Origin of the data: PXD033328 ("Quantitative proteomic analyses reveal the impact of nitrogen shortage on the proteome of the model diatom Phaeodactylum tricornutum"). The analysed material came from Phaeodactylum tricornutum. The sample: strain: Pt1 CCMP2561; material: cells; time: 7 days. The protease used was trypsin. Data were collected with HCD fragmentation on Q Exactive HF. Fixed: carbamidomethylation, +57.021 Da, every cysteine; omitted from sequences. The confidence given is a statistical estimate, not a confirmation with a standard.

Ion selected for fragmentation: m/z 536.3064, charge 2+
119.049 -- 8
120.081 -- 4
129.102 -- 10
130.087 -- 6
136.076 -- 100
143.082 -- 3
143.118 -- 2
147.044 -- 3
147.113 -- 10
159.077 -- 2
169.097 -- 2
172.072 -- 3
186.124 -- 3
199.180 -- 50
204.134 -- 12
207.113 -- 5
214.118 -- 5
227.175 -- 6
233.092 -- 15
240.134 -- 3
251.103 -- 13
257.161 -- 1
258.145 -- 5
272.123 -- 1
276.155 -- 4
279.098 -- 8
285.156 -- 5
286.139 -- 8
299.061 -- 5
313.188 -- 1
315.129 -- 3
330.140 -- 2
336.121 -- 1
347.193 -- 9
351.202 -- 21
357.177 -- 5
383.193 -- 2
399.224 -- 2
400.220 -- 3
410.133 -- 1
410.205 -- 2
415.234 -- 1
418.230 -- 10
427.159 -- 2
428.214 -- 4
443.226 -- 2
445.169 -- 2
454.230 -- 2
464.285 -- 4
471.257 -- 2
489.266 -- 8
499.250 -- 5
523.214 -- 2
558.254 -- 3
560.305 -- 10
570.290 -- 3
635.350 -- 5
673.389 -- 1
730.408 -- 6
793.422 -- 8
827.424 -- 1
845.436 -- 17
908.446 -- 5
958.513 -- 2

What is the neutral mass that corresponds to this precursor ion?
The calculation (m/z − 1.00728) × 2 returns 1070.598 Da.

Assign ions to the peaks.
147.113 y1+
276.155 y2+
347.193 y3+
418.230 y4+
489.266 y5+
560.305 y6+
673.389 y7+
730.408 y8+
845.436 y9+
958.513 y10+
227.175 b2+
399.224 b4+
129.102 y1-H2O+
130.087 y1-NH3+
258.145 y2-H2O+
400.220 y4-H2O+
471.257 y5-H2O+
827.424 y9-H2O+
199.180 a2+
214.118 int. AAA
272.123 int. AAE
285.156 int. AAAA
286.139 int. IDG
313.188 int. GIAA
357.177 int. DGIA

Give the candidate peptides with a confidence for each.
LIDGIAAAAEK
Estimated confidence: 99%
Close rivals: none close
Likely also present: YDGTGNIFGK, 2+, precursor 536.26. Ions: y2+ 204.134, b2+ 279.098, b3+ 336.121, y3+ 351.202, y4+ 464.285, y6+ 635.350, y8+ 793.422, y9+ 908.446